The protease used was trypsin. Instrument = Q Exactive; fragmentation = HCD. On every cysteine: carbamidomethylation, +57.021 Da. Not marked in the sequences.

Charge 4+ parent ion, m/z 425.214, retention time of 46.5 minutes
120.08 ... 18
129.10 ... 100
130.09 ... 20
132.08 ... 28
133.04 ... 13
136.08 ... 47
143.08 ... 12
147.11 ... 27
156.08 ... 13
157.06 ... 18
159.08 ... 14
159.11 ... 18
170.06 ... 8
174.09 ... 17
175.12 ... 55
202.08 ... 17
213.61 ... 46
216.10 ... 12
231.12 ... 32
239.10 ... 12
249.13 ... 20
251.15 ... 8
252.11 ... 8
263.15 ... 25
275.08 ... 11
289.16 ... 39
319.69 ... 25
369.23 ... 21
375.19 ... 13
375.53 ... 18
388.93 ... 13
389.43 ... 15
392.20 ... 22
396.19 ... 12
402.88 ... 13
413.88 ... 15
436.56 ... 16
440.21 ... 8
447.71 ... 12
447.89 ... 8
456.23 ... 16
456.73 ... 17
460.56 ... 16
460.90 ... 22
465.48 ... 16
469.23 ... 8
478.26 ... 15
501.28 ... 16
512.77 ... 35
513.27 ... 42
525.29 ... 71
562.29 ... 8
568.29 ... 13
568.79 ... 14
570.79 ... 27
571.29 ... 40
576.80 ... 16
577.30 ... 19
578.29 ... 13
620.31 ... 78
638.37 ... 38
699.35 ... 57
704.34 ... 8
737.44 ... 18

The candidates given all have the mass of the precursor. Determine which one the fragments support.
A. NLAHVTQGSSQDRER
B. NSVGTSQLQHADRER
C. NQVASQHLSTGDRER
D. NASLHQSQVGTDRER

B, i.e. NSVGTSQLQHADRER.

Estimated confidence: 99%
Fragment annotation:
175.12 → y1
392.20 → y6(2+)
456.23 → y7(2+)
512.77 → y8(2+)
576.80 → y9(2+)
620.31 → y10(2+)
413.88 → y10(3+)
699.35 → y12(2+)
202.08 → b2
562.29 → b11(2+)
447.71 → y7-NH3(2+)
568.29 → y9-NH3(2+)
174.09 → a2
456.73 → y7(2+) iso1
513.27 → y8(2+) iso1
568.79 → y9-NH3(2+) iso1
577.30 → y9(2+) iso1